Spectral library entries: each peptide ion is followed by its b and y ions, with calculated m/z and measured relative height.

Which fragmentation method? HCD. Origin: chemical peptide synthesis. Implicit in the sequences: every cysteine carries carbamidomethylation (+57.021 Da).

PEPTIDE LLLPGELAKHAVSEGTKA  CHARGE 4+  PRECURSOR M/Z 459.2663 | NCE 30
218.150 / 0.070 y2
227.175 / 0.350 b2
319.198 / 0.010 y3
340.259 / 0.020 b3
376.219 / 0.070 y4
450.233 / 0.100 y9(2+)
466.584 / 0.010 y14(3+)
498.935 / 1.000 y15(3+)
505.262 / 0.030 y5
514.280 / 0.030 y10(2+)
536.630 / 0.140 y16(3+)
549.799 / 0.040 y11(2+)
592.294 / 0.150 y6
606.341 / 0.050 y12(2+)
670.862 / 0.050 y13(2+)
691.362 / 0.070 y7
699.373 / 0.280 y14(2+)
747.899 / 0.390 y15(2+)
762.399 / 0.070 y8
804.441 / 0.030 y16(2+)
899.458 / 0.050 y9

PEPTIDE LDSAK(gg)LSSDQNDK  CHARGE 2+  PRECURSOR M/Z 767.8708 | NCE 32
147.113 / 0.090 y1
229.118 / 0.140 b2
262.140 / 0.110 y2
316.150 / 0.160 b3
376.183 / 0.080 y3
504.241 / 0.100 y4
574.781 / 0.200 y9(2+)
610.299 / 0.100 y10(2+)
629.325 / 0.160 b5
706.300 / 0.280 y6
742.409 / 0.090 b6
793.332 / 1.000 y7
906.416 / 0.920 y8
1148.554 / 0.220 y9
1306.623 / 0.100 y11

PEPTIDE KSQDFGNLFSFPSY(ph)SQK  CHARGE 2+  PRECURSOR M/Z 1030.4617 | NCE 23
362.203 / 0.130 y3
459.220 / 0.330 b4
606.288 / 0.060 b5
663.310 / 0.050 b6
777.353 / 0.050 b7
789.318 / 1.000 y6
890.437 / 0.250 b8
922.898 / 0.130 y15(2+)
936.386 / 0.280 y7
957.409 / 0.110 b16(2+)
966.414 / 0.260 y16(2+)
1023.418 / 0.470 y8
1037.505 / 0.340 b9
1124.537 / 0.200 b10
1170.487 / 0.300 y9
1271.605 / 0.660 b11
1283.571 / 0.110 y10
1454.635 / 0.150 y12
1601.704 / 0.210 y13

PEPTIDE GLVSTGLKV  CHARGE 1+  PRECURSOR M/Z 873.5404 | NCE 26
246.181 / 0.440 y2
270.181 / 0.150 b3
357.213 / 0.070 b4
359.265 / 0.150 y3
416.287 / 0.500 y4
458.261 / 0.130 b5
515.282 / 0.460 b6
517.334 / 0.560 y5
604.366 / 0.950 y6
628.366 / 1.000 b7
703.435 / 0.300 y7
756.461 / 0.340 b8

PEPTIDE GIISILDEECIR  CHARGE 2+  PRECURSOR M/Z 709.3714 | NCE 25
171.113 / 0.110 b2
175.119 / 0.070 y1
284.197 / 0.170 b3
288.203 / 0.030 y2
371.229 / 0.190 b4
448.234 / 0.080 y3
467.719 / 0.020 y7(2+)
484.313 / 0.120 b5
524.261 / 0.040 y8(2+)
567.777 / 0.030 y9(2+)
577.276 / 0.100 y4
597.397 / 0.050 b6
624.319 / 0.170 y10(2+)
706.319 / 0.150 y5
712.424 / 0.010 b7
821.346 / 0.620 y6
841.467 / 0.010 b8
934.430 / 1.000 y7
1047.514 / 0.220 y8
1134.546 / 0.540 y9
1247.630 / 0.070 y10

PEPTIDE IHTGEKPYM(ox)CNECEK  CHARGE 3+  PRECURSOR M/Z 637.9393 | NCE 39
147.113 / 0.210 y1
251.150 / 1.000 b2
276.155 / 0.070 y2
352.198 / 0.050 b3
436.186 / 0.230 y3
538.262 / 0.020 b5
565.229 / 0.080 y4
575.204 / 0.020 y8(2+)
623.730 / 0.040 y9(2+)
679.272 / 0.120 y5
687.778 / 0.020 y10(2+)
831.334 / 0.030 y13(2+)
839.302 / 0.180 y6
986.338 / 0.060 y7
1149.401 / 0.030 y8
1246.454 / 0.100 y9

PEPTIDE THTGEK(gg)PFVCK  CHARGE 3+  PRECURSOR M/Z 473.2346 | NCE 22
147.113 / 0.040 y1
239.114 / 0.140 b2
307.143 / 0.090 y2
325.670 / 0.430 y5(2+)
340.162 / 0.030 b3
384.685 / 0.700 b6(2+)
397.183 / 0.010 b4
406.212 / 0.120 y3
433.212 / 0.060 b7(2+)
446.739 / 0.090 y6(2+)
506.746 / 0.090 b8(2+)
526.226 / 0.110 b5
539.771 / 0.030 y8(2+)
553.280 / 0.090 y4
556.280 / 0.060 b9(2+)
590.295 / 0.150 y9(2+)
636.296 / 0.040 b10(2+)
650.333 / 1.000 y5
768.363 / 0.160 b6

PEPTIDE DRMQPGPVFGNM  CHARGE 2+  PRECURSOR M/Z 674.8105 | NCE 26
150.058 / 0.150 y1
264.101 / 0.200 y2
272.135 / 0.040 b2
321.123 / 0.120 y3
343.158 / 0.030 b6(2+)
391.684 / 0.050 b7(2+)
403.176 / 0.050 b3
441.219 / 0.090 b8(2+)
468.191 / 0.240 y4
514.753 / 0.200 b9(2+)
531.234 / 1.000 b4
543.263 / 0.100 b10(2+)
628.287 / 0.050 b5
664.312 / 0.110 y6
685.309 / 0.190 b6
721.334 / 0.020 y7
818.387 / 0.560 y8
881.430 / 0.730 b8
946.445 / 0.020 y9
1028.498 / 0.300 b9
1085.520 / 0.170 b10
1199.563 / 0.070 b11

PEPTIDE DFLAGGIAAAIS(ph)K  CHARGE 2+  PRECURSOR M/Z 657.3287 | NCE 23
147.113 / 0.120 y1
263.103 / 0.590 b2
314.111 / 0.170 y2
376.187 / 0.800 b3
427.195 / 0.040 y3
447.224 / 0.430 b4
498.232 / 0.130 y4
504.245 / 0.100 b5
526.281 / 0.390 y11(2+)
561.267 / 0.130 b6
569.269 / 0.180 y5
640.307 / 0.350 y6
674.351 / 0.190 b7
745.388 / 0.090 b8
753.391 / 0.100 y7
810.412 / 0.250 y8
816.425 / 0.090 b9
867.434 / 1.000 y9
887.462 / 0.060 b10
938.471 / 0.990 y10
1051.555 / 0.210 y11

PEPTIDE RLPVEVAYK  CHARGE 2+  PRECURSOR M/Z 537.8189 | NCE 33
147.113 / 0.510 y1
270.192 / 0.050 b2
298.182 / 0.080 b5(2+)
310.176 / 0.550 y2
347.716 / 0.110 b6(2+)
381.213 / 0.200 y3
383.235 / 0.040 b7(2+)
403.226 / 0.020 y7(2+)
466.314 / 0.090 b4
480.282 / 0.100 y4
595.356 / 0.820 b5
609.324 / 0.020 y5
694.425 / 0.490 b6
765.462 / 1.000 b7
805.445 / 0.060 y7
918.529 / 0.020 y8
928.525 / 0.320 b8